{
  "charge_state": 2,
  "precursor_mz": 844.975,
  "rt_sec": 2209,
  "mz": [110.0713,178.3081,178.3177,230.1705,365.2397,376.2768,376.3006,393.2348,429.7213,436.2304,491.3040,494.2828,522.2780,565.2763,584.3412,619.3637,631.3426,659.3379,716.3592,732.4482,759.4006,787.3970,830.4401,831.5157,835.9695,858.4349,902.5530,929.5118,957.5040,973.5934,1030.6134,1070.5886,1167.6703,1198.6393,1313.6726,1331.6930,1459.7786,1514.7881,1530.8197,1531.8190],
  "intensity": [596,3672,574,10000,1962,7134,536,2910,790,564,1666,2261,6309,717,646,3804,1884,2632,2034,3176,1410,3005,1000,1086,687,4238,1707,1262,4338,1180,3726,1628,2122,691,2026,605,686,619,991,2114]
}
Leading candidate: [TMT6plex]-YEHGAAVIQDK[TMT6plex], probability 99%
Intensity explained: 88% | Order taken from the database: none
Matched peaks:
  230.17 cleaved tag
  376.28 y1+
  522.28 b2+
  957.50 b7+
  858.43 b6+
  619.36 y3+
  1030.61 y8+
  732.45 y4+
  787.40 b5+
  393.23 b1+
  659.34 b3+
  494.28 a2+
  1167.67 y9+
  716.36 b4+
  1313.67 b10+
  365.24 a1+
  631.34 a3+
  902.55 y6+
  491.30 y2+
  1070.59 b8+
  759.40 a5+
  929.51 a7+
  973.59 y7+
  831.52 y5+
  830.44 a6+
  429.72 b6++
  1198.64 b9+
  835.97 precursor-H2O++
  584.34 y9++
  110.07 imm H

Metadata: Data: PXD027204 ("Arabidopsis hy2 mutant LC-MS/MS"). The sample was sourced from Arabidopsis thaliana. Conditions of this sample: strain: Col-4; material: seedlings; genotype: wild type; medium: half-strength Murashige and Skoog, 1% sucrose, agar; fraction: 5. Proteolytic enzyme: trypsin. Instrument: Orbitrap Fusion Lumos, HCD.